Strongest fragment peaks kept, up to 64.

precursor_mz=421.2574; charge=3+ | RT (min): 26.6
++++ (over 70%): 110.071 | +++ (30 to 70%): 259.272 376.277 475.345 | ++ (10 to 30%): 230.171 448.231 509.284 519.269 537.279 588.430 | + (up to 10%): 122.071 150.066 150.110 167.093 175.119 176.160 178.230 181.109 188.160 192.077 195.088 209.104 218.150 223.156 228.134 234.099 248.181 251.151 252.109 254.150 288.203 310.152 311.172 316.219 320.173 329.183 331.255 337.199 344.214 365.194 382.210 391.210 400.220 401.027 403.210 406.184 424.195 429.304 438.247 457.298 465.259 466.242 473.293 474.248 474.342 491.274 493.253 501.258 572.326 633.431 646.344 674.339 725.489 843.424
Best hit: HGGLTAHIVK[+229.1629], high, 99%
Error: -0.1 ppm
Share of listed intensity explained: 74%
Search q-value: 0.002
Source protein: Probable inactive metalloprotease YmfF (ymfF, O31764)
Taxon: Bacillus subtilis
Precursor neutral mass: 1260.750 Da
Stretches of unproven order: H1-G2
Peak assignments: 376.28 is y1 | 475.35 is y2 | 588.43 is y3 | 725.49 is y4 | 195.09 is b2 | 252.11 is b3 | 365.19 is b4 | 466.24 is b5 | 537.28 is b6 | 674.34 is b7 | 234.10 is b3-H2O | 448.23 is b5-H2O | 519.27 is b6-H2O | 167.09 is a2 | 337.20 is a4 | 438.25 is a5 | 509.28 is a6 | 646.34 is a7 | 181.11 is int(AH-CO) | 209.10 is int(AH) | 223.16 is int(HI-CO) | 228.13 is int(GGL) | 251.15 is int(HI) | 310.15 is int(TAH) | 329.18 is int(GGLT) | 110.07 is immonium H | 230.17 is tag ion

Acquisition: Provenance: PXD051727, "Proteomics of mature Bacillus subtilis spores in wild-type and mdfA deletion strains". Sampled organism(s): Bacillus subtilis PY79. Recorded for this sample: strain: PY79; material: mature spores; extract: high pH reversed-phase peptide fraction; fraction: 4. The digesting enzyme was trypsin. The measurements were made on Orbitrap Fusion.